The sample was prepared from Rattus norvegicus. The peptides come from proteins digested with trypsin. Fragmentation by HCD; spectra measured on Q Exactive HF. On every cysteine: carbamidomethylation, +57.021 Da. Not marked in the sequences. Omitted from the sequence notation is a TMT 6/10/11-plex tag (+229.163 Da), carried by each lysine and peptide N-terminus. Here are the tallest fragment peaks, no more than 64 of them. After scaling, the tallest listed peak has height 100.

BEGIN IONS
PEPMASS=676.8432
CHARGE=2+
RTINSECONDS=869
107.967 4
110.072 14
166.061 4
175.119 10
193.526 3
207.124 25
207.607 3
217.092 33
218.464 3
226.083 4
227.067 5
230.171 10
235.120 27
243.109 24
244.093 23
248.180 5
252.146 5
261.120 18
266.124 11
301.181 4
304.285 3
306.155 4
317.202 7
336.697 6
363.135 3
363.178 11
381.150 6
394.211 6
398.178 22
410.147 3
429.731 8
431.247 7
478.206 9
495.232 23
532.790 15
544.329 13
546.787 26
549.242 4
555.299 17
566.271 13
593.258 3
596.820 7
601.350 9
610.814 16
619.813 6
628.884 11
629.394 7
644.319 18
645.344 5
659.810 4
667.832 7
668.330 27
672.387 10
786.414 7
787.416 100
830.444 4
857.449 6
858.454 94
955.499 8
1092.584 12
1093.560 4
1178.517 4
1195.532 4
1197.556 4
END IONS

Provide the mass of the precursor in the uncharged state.
1351.672 Da; that is (m/z − 1.00728) times 2.

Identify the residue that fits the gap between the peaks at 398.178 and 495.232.
Gap of 97.054 observed, consistent with residue mass 97.053 for proline (P).

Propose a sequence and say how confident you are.
* SNLGADAPHQN: high, 99%

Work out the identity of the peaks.
110.07 imm. H; 207.12 int. PH-CO; 230.17 tag ion; 235.12 int. PH; 243.11 y2-H2O; 244.09 y2-NH3; 261.12 y2; 266.12 int. HQ; 306.16 int. APH; 317.20 b1; 363.18 int. PHQ; 381.15 y3-NH3; 398.18 y3; 431.25 b2; 478.21 y4-NH3; 495.23 y4; 544.33 b3; 546.79 b9++; 549.24 y5-NH3; 566.27 y5; 601.35 b4; 610.81 b10++; 667.83 precursor-H2O++; 668.33 precursor-NH3++; 672.39 b5; 787.42 b6; 858.45 b7; 955.50 b8

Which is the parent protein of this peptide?
Heat shock protein 105 kDa (Hsph1, Q66HA8), residues 832 to 842.

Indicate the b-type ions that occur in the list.
b1, b2, b3, b4, b5, b6, b7, b8, b9 and b10.

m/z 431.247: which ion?
The peak at m/z 431.247 comes from b2, that is, the first 2 residues (SN), charge 1+.

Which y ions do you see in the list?
y2, y3, y4 and y5.